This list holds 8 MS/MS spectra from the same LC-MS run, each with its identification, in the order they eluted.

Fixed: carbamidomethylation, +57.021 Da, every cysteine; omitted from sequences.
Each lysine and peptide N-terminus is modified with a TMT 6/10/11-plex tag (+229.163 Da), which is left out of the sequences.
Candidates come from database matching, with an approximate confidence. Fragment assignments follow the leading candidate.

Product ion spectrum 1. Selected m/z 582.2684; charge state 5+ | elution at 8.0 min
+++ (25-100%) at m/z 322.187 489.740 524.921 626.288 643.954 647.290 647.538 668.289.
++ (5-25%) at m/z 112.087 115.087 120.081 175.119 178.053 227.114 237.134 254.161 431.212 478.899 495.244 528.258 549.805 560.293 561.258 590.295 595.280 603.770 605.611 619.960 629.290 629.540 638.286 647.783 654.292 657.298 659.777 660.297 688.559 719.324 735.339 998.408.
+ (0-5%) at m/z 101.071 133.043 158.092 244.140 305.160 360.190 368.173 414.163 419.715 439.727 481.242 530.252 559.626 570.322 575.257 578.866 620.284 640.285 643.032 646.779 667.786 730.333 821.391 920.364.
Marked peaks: {"101.071": "Q immonium", "112.087": "R-NH3 immonium", "120.081": "F immonium", "133.043": "C(cam) immonium", "158.092": "y(1)-NH3", "175.119": "y(1)", "244.140": "internal SR", "254.161": "internal PR", "305.160": "y(2)-NH3", "322.187": "y(2)", "368.173": "y(7)++", "414.163": "internal PSGGD", "431.212": "b(5)++", "489.740": "y(9)++", "495.244": "b(6)++", "524.921": "y(14)+++", "530.252": "b(11)+++", "570.322": "b(3)-NH3", "575.257": "b(7)++", "578.866": "parent-NH3^5", "595.280": "internal PRPED", "603.770": "b(8)++", "605.611": "b(13)+++", "638.286": "y(6)", "640.285": "y(17)+++", "643.954": "b(14)+++", "659.777": "b(9)-NH3++", "660.297": "y(12)++", "668.289": "b(9)++", "735.339": "y(7)"}
Top hit: RNSCNQCGEPRPEDSRPSGGDFR [99%]
Protein match: TATA-box binding protein associated factor 15 (TAF15, E1BT66) | Protein positions: 406-428 | Stretches of unproven order: R1-N5, P10-R11, P12-E13, S15-R16, S18-D21

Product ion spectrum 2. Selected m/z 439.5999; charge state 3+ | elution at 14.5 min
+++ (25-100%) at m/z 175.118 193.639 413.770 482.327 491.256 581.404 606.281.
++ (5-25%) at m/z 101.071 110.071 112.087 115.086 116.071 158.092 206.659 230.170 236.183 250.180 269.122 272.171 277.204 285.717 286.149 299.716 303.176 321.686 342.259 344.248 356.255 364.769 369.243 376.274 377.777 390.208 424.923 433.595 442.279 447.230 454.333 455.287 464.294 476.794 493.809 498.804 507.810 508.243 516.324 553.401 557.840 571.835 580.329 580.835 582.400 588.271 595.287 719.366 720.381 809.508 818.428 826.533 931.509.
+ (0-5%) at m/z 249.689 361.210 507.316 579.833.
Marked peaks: {"101.071": "Q immonium", "112.087": "R-NH3 immonium", "158.092": "y(1)-NH3", "175.118": "y(1)", "193.639": "b(1)++", "230.170": "cleaved tag", "250.180": "b(2)++", "286.149": "y(2)-NH3", "299.716": "b(3)++", "303.176": "y(2)", "356.255": "b(4)++", "390.208": "y(3)", "413.770": "b(5)++", "433.595": "parent-H2O+++", "455.287": "b(6)-H2O++", "464.294": "b(6)++", "482.327": "b(2)-NH3", "491.256": "y(4)", "498.804": "b(7)-H2O++", "507.810": "b(7)++", "571.835": "b(8)++", "588.271": "y(5)-H2O", "606.281": "y(5)", "719.366": "y(6)", "809.508": "b(5)-NH3", "818.428": "y(7)", "826.533": "b(5)", "931.509": "y(8)"}
Top hit: RLVLDTSQR [99%]
Stretches of unproven order: none

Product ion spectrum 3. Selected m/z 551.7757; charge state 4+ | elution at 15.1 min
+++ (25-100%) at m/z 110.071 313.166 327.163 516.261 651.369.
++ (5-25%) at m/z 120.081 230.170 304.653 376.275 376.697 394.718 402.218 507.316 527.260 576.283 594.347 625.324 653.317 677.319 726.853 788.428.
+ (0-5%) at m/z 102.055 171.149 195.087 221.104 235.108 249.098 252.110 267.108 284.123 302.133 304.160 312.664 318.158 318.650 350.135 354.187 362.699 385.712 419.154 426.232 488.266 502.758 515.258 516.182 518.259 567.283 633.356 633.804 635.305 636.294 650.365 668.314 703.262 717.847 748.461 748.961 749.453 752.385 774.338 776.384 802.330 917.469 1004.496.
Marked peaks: {"102.055": "E immonium", "110.071": "H immonium", "120.081": "F immonium", "195.087": "internal HG", "230.170": "cleaved tag", "235.108": "internal FS", "249.098": "internal EH-H2O", "252.110": "internal NH", "267.108": "internal EH", "284.123": "internal VSD-H2O", "302.133": "internal VSD", "318.158": "b(4)-H2O++", "318.650": "b(4)-NH3++", "327.163": "b(4)++", "350.135": "internal SDF", "376.275": "y(1)", "376.697": "b(5)++", "385.712": "y(5)-H2O++", "394.718": "y(5)++", "402.218": "b(2)", "426.232": "b(6)++", "488.266": "a(3)", "502.758": "y(7)++", "507.316": "y(2)", "516.261": "b(3)", "518.259": "b(8)-H2O++", "527.260": "b(8)++", "567.283": "y(8)-H2O++", "576.283": "y(8)++", "594.347": "y(3)", "625.324": "a(4)", "633.356": "y(4)-H2O", "633.804": "y(9)++", "635.305": "b(4)-H2O", "636.294": "b(4)-NH3", "651.369": "y(4)", "653.317": "b(4)", "668.314": "y(10)-H2O++", "677.319": "y(10)++", "717.847": "y(11)-H2O++", "726.853": "y(11)++", "752.385": "b(5)", "776.384": "y(12)++", "788.428": "y(5)", "917.469": "y(6)", "1004.496": "y(7)"}
Top hit: GDNHVVSDFSEHGSMK [99%]
Protein match: Delta-1-pyrroline-5-carboxylate synthase (ALDH18A1, A0A8V0X9K4) | Protein positions: 793-808 | Stretches of unproven order: G1-D2

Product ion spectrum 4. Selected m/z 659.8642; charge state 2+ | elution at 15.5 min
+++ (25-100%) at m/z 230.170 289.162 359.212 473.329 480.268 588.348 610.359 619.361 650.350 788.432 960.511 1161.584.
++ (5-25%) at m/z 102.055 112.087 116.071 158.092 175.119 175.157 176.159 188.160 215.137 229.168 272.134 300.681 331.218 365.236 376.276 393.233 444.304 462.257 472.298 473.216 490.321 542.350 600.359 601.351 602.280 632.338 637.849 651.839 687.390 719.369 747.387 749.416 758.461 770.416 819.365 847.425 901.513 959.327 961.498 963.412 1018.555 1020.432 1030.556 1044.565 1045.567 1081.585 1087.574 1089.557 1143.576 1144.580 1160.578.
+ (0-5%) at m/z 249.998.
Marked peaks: {"102.055": "E immonium", "112.087": "R-NH3 immonium", "158.092": "y(1)-NH3", "175.119": "y(1)", "230.170": "cleaved tag", "272.134": "y(3)-NH3", "289.162": "y(3)", "331.218": "a(1)", "359.212": "b(1)", "444.304": "a(2)", "472.298": "b(2)", "600.359": "b(3)", "632.338": "y(6)", "687.390": "b(4)", "719.369": "y(7)", "770.416": "b(5)-H2O", "788.432": "b(5)", "847.425": "y(8)", "901.513": "b(6)", "960.511": "y(9)", "1030.556": "b(7)", "1087.574": "b(8)"}
Top hit: EIQSTLEGGR [99%]
Protein match: LLGL scribble cell polarity complex component 2 (LLGL2, A0A8V1AMK2) | Protein positions: 1006-1015 | Stretches of unproven order: none

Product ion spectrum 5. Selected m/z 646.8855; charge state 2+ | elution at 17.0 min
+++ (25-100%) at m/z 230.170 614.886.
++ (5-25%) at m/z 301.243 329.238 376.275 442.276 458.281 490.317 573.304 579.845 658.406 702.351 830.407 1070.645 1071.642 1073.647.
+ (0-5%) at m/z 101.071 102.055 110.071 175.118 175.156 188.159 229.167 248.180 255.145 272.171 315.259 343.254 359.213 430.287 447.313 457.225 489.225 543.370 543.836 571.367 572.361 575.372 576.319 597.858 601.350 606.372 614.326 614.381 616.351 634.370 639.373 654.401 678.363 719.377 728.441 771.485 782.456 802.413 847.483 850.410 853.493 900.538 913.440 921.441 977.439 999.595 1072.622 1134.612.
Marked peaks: {"101.071": "Q immonium", "102.055": "E immonium", "230.170": "cleaved tag", "301.243": "a(1)", "329.238": "b(1)", "376.275": "y(1)", "430.287": "a(2)", "447.313": "y(2)", "458.281": "b(2)", "543.370": "a(3)", "571.367": "b(3)", "575.372": "y(3)", "614.886": "parent-CH4SO++", "654.401": "b(4)-CH4SO", "658.406": "y(4)-CH4SO", "782.456": "b(5)-CH4SO", "853.493": "b(6)-CH4SO", "900.538": "y(6)-CH4SO"}
Top hit: VELM(ox)QAK [90%]
Protein match: Apolipoprotein A-I (APOA1, P08250) | Protein positions: 157-163 | Stretches of unproven order: none

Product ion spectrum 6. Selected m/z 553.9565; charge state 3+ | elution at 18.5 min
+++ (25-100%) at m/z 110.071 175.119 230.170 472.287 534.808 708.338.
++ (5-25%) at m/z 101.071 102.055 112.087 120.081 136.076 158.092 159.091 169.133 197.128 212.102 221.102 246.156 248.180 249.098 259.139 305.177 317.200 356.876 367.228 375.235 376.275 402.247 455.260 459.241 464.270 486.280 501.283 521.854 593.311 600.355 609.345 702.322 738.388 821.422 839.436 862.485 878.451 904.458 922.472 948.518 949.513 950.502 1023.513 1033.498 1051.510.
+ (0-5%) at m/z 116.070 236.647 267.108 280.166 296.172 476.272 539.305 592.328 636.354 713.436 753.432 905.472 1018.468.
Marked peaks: {"102.055": "E immonium", "110.071": "H immonium", "112.087": "R-NH3 immonium", "120.081": "F immonium", "158.092": "y(1)-NH3", "169.133": "internal PV-CO", "175.119": "y(1)", "197.128": "internal PV", "230.170": "cleaved tag", "236.647": "y(4)++", "249.098": "internal EH-H2O", "259.139": "y(2)-NH3", "267.108": "internal EH", "296.172": "y(5)-H2O++", "305.177": "y(5)++", "317.200": "b(1)", "375.235": "y(3)", "455.260": "y(4)-NH3", "464.270": "b(2)", "472.287": "y(4)", "593.311": "b(3)", "609.345": "y(5)", "708.338": "b(4)", "738.388": "y(6)", "821.422": "b(5)", "839.436": "y(7)", "904.458": "b(6)-H2O", "922.472": "b(6)", "1023.513": "a(7)", "1033.498": "b(7)-H2O", "1051.510": "b(7)"}
Top hit: SFEDLTEHPVTR [99%]
Stretches of unproven order: V10-T11

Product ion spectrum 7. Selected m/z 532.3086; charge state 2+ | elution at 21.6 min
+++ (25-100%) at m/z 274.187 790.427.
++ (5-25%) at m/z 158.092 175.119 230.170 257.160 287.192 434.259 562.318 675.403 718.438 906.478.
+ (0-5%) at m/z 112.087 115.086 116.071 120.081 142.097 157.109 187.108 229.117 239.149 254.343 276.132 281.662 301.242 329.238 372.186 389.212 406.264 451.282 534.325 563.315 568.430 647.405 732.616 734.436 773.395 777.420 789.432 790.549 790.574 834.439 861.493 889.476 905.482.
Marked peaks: {"112.087": "R-NH3 immonium", "120.081": "F immonium", "157.109": "y(1)-H2O", "158.092": "y(1)-NH3", "175.119": "y(1)", "229.117": "internal LD", "230.170": "cleaved tag", "257.160": "y(2)-NH3", "274.187": "y(2)", "276.132": "internal FQ", "287.192": "b(1)", "372.186": "y(3)-NH3", "389.212": "y(3)", "406.264": "a(2)", "434.259": "b(2)", "534.325": "a(3)", "562.318": "b(3)", "647.405": "a(4)", "675.403": "b(4)", "773.395": "b(5)-NH3", "777.420": "y(6)", "790.427": "b(5)"}
Top hit: GFQLDVR [99%]
Protein match: Fibrillin-1 (FBN1, A0A8V0ZDK1) | Protein positions: 478-484 | Stretches of unproven order: none

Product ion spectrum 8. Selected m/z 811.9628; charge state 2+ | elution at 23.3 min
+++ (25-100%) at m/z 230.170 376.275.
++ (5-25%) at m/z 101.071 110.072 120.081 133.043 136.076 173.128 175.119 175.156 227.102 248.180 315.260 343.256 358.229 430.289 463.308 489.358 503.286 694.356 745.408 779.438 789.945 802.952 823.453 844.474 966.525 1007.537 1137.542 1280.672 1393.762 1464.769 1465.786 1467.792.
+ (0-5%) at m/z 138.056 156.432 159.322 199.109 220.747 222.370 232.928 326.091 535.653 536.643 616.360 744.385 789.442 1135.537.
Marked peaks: {"101.071": "Q immonium", "133.043": "C(cam) immonium", "230.170": "cleaved tag", "315.260": "a(1)", "343.256": "b(1)", "376.275": "y(1)", "463.308": "y(2)", "503.286": "b(2)", "616.360": "b(3)", "745.408": "b(4)", "779.438": "y(5)", "802.952": "parent-H2O++", "844.474": "b(5)", "1007.537": "y(7)", "1280.672": "y(9)"}
Top hit: LCIEVTSQSK [99%]
Stretches of unproven order: T6-Q8

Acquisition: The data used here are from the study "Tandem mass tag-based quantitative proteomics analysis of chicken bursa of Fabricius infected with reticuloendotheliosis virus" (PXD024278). Taxon: Gallus gallus. Sample details: strain: specific-pathogen-free chicken; material: bursa of Fabricius; fraction: 5. Protease for the digest: trypsin. MS instrument: Q Exactive Plus | fragmentation: HCD.